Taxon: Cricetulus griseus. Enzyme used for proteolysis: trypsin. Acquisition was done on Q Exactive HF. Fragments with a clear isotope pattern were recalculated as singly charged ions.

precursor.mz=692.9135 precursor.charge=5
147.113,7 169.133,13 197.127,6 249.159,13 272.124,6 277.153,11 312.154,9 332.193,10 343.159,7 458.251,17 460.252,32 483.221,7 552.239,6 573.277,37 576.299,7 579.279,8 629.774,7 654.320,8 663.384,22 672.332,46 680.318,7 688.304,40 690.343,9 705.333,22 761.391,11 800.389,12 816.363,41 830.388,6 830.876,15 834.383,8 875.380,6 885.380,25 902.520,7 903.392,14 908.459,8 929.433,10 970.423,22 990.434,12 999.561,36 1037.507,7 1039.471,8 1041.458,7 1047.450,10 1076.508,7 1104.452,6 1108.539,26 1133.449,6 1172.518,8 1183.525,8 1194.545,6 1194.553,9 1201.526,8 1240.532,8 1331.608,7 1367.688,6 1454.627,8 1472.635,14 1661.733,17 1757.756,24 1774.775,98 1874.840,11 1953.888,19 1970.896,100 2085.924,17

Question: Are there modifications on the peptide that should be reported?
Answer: Yes, it bears deamidation on N30.

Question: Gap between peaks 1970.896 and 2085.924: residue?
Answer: The gap equals 115.028 and corresponds to aspartate (D), which has a residue mass of 115.027.

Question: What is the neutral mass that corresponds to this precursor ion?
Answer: Applying (m/z − 1.00728) × 5 yields 3459.531 Da.

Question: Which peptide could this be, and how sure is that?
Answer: RGPFDDQSSGTAGVDPVNGNSAHHQEGAPN[Deamidated]GAGQK [0.98]

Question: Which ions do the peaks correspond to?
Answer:
147.113  y1
332.193  y3
460.252  y5
672.332  y7
800.389  y9
929.433  y10
1194.553  y12
1331.608  y13
830.876  y17++
1774.775  y18
1970.896  y20
2085.924  y21
458.251  b4
573.277  b5
688.304  b6
816.363  b7
903.392  b8
990.434  b9
1047.450  b10
1039.471  y11-H2O
1757.756  y18-NH3
885.380  b8-H2O
1201.526  b12-H2O
629.774  b13-H2O++
1472.635  b15-H2O
169.133  internal-PV-CO
197.127  internal-PV
272.124  internal-GVD
312.154  internal-VDP
343.159  internal-AGVD

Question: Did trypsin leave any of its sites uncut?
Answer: Missed sites: 1, after R1.